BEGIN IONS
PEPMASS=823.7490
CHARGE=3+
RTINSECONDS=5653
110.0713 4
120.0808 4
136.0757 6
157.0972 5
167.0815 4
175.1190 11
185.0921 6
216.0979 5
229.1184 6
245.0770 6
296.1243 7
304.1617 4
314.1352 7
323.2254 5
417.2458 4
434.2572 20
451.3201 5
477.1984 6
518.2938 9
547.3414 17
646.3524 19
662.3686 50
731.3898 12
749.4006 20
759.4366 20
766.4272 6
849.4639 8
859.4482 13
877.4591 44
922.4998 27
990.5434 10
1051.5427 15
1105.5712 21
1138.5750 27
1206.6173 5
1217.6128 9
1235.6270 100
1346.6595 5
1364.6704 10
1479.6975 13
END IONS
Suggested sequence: [TMTpro]-ELDSQLDEPSEYIQTLER
Chance of being right: 99%
PTMs: a TMTpro tag on the N-terminus; Molecular formula: C100[13C]7H170N24[15N]2O40; Intensity explained: 95%; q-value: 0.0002; Species: Rattus norvegicus; Precursor neutral mass: 2468.225 Da; Residues the ladder does not order: none
Fragment ions: Y immonium at 136.0757, int PS-28 at 157.0972, int PS-18 at 167.0815, y1 at 175.1190, int PS at 185.0921, int SQ at 216.0979, int LD at 229.1184, int DE at 245.0770, int EPS-18 at 296.1243, y2 at 304.1617, int EPS at 314.1352, y3 at 417.2458, b1 at 434.2572, int PSEY at 477.1984, y4 at 518.2938, b2 at 547.3414, y5 at 646.3524, b3 at 662.3686, b4-18 at 731.3898, b4 at 749.4006, y6 at 759.4366, a5 at 849.4639, b5-18 at 859.4482, b5 at 877.4591, y7 at 922.4998, b6 at 990.5434, y8 at 1051.5427, b7 at 1105.5712, y9 at 1138.5750, y10-18 at 1217.6128, y10 at 1235.6270, y11-18 at 1346.6595, y11 at 1364.6704, y12 at 1479.6975

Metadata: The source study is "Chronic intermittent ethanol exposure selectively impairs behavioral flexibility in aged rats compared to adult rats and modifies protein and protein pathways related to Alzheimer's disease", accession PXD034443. The biological source of the sample is Rattus norvegicus. Experimental condition: material: hippocampus; time: young adult (8 weeks old at start); tmt mix: ethanol gavage and water gavage rats; fraction: 6. The sample was digested using trypsin. Instrument: Q Exactive HF.